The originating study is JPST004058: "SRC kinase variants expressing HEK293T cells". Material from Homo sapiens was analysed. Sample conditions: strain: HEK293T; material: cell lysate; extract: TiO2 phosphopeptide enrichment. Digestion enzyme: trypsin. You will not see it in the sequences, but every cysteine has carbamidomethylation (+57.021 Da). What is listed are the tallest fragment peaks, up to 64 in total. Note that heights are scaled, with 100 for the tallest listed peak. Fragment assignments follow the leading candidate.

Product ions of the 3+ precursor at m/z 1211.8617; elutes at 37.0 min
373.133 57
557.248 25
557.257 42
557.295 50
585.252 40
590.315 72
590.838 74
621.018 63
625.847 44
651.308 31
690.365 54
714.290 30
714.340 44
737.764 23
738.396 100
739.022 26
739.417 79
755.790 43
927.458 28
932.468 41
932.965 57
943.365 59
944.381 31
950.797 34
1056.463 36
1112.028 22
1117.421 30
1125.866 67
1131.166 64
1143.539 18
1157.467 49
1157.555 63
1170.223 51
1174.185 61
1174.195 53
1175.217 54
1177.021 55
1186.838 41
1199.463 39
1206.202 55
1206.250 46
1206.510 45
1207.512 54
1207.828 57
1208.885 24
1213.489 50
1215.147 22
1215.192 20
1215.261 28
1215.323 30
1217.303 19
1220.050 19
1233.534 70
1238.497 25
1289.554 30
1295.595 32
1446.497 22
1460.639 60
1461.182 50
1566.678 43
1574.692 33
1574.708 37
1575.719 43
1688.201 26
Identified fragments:
590.32: y11(2+)
625.85: y12(2+) +A
738.40: y14(2+) +PQ
1289.55: y22(2+)
1460.64: y25(2+) +NDL
1574.69: y27(2+) +VE
1131.17: y29(3+) +QD
585.25: b5
714.29: b6 +E
943.37: b8 +ND
1056.46: b9 +L
557.26: a5
1206.20: prec-NH3(3+)
373.13: EQD internal
651.31: PQAPQE internal
ID: [Acetyl]-AEQDVENDLLDY[Phospho]DEEEEPQAPQESTPAPPKK, fairly confident
Error: +1.8 ppm
Matched intensity: 27%